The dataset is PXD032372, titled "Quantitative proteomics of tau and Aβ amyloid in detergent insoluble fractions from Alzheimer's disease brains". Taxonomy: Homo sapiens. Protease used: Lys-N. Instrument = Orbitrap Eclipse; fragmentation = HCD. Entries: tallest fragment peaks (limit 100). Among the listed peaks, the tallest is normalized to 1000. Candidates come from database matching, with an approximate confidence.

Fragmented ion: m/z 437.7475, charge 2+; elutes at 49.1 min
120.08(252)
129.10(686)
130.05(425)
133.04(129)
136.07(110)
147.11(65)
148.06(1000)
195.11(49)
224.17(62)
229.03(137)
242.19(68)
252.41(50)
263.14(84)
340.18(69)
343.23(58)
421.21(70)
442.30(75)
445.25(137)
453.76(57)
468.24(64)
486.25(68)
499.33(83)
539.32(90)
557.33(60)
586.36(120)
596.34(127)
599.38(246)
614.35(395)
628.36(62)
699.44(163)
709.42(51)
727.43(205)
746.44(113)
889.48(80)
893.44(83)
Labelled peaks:
148.06: y1 +E
242.19: b2 +KL
343.23: b3 +T
442.30: b4 +V
557.33: b5 +D
614.35: b6 +G
727.43: b7 +L
130.05: y1-H2O
224.17: b2-H2O
539.32: b5-H2O
596.34: b6-H2O
709.42: b7-H2O
586.36: a6
699.44: a7
Candidates, best first:
1) KLTVDGLE, probability 99%
Modifications: none | Monoisotopic mass: 873.4807 Da | Intensity explained: 52% | Cleavages seen: 6 of 7 | Protein: Microtubule-associated protein RP/EB family member 3 (MAPRE3, Q9UPY8) | Residues: 213-220 | Protein's organism: Homo sapiens